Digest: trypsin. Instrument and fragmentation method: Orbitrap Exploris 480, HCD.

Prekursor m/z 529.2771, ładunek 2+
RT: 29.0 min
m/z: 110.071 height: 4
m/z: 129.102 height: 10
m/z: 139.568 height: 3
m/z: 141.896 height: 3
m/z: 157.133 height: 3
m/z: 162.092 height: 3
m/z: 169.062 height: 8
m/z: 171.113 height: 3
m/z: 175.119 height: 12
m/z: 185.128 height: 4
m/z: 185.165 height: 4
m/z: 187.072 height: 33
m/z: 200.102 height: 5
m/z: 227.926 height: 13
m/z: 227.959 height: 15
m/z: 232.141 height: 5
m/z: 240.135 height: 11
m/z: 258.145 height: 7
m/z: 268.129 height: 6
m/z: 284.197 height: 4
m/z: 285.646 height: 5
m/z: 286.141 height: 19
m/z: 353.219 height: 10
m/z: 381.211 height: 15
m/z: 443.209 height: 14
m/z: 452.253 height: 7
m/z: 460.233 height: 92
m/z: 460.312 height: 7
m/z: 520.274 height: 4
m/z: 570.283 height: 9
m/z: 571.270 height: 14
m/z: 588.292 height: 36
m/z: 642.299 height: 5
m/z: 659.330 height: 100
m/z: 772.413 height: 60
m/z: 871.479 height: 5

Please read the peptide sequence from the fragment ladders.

The precursor is at m/z 529.2771, its charge is 2+, and its neutral mass is 1056.540 Da.

Beginning at water plus a proton (19.018), read the y ions from the C-terminus:
y1 175.119: +156.101 = R
y2 232.141: +57.022 = G
y4 460.233: +228.092 = a gap that fits D + L/I, or E + V, or M + P, or N + N (order open)
y5 588.292: +128.059 = Q
y6 659.330: +71.038 = A
y7 772.413: +113.083 = L/I
y8 871.479: +99.066 = V
Last y -> MH+ (whole peptide): 186.07 = a gap that fits W, or A + D, or E + G (order open)

b series, read from the N-terminus, beginning at a proton (1.007):
b? 187.072: +186.065 = a gap that fits W, or A + D, or E + G (order open)
b? 286.141: +99.069 = V

The steps fix <gap 186.065>VLAQ<gap 228.092>GR, where a mass stands for residues that they leave open. L stands for leucine or isoleucine, which have the same mass.

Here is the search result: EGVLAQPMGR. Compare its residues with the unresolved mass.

186.065 = EG (calculated 186.064)
228.092 = PM (calculated 228.093)
Calculated mass 1056.539 Da; observed 1056.540 Da.

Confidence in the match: very high, 99%
Peak annotations: [(157.13, "int LA-CO"), (169.06, "b2-H2O"), (175.12, "y1"), (185.13, "int LA"), (187.07, "b2"), (200.10, "int AQ"), (232.14, "y2"), (258.15, "a3"), (268.13, "b3-H2O"), (284.20, "int VLA"), (286.14, "b3"), (381.21, "b4-H2O"), (443.21, "y4-NH3"), (452.25, "b5-H2O"), (460.23, "y4"), (520.27, "prec-H2O^2+"), (571.27, "y5-NH3"), (588.29, "y5"), (642.30, "y6-NH3"), (659.33, "y6"), (772.41, "y7"), (871.48, "y8")]